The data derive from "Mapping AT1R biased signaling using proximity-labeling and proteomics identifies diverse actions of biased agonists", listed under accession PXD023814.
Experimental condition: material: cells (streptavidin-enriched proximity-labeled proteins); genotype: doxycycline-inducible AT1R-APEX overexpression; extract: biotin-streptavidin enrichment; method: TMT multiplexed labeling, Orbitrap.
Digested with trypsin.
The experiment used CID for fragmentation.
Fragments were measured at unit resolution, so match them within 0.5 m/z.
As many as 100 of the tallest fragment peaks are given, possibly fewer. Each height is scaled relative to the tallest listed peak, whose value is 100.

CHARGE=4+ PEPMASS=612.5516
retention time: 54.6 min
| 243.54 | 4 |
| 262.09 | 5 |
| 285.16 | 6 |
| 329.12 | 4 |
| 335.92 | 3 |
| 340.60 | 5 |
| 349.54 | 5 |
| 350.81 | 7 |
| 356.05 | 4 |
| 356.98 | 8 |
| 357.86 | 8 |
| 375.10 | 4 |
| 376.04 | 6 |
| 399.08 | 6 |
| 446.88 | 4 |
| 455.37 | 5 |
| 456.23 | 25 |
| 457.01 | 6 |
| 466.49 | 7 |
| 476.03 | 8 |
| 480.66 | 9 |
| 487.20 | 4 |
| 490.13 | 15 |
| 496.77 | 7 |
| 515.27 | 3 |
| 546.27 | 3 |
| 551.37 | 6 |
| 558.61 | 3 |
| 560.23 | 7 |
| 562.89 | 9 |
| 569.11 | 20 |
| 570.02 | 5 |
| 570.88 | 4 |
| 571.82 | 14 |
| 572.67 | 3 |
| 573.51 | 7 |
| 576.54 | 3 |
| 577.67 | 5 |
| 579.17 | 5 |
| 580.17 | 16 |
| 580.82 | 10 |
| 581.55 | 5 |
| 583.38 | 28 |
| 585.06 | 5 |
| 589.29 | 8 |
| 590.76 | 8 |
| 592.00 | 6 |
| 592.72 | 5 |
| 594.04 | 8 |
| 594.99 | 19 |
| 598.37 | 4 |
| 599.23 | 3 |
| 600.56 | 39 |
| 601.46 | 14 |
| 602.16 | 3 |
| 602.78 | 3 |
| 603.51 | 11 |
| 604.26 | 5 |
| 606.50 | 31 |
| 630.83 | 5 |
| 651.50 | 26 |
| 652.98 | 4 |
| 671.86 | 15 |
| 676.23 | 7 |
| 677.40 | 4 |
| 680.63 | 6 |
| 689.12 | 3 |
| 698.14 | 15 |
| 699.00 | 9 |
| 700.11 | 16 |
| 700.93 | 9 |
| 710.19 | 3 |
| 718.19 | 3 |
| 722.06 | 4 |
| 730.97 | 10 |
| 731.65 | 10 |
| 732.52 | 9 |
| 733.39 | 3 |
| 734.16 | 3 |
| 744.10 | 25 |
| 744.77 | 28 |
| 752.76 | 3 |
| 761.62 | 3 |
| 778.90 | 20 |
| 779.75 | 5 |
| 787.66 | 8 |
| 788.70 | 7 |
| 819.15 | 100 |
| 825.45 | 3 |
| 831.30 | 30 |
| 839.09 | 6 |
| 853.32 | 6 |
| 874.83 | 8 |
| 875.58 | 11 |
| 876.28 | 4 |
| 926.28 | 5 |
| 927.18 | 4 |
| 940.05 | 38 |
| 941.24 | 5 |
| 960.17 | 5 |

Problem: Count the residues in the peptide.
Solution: 19 residues long.

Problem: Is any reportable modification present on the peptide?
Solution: Yes, the peptide carries a TMT 6/10/11-plex tag on the N-terminus.

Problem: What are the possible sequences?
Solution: (tmt)-VAYHPYPEDYGDIEIGSHR
Chance of being right: 99%

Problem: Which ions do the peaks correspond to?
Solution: 329.12 b1, 456.23 y4, 480.66 b6^2+, 569.11 y5, 570.02 y5 iso1, 583.38 y15^3+, 651.50 b9^2+, 698.14 y6, 699.00 y6 iso1, 700.11 b4, 700.93 b4 iso1, 744.77 y13^2+, 819.15 b12^2+, 875.58 b13^2+, 926.28 y8, 927.18 y8 iso1, 940.05 b14^2+

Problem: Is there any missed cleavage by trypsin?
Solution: No missed sites.

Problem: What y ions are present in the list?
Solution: y4, y5, y6, y8, y13 and y15.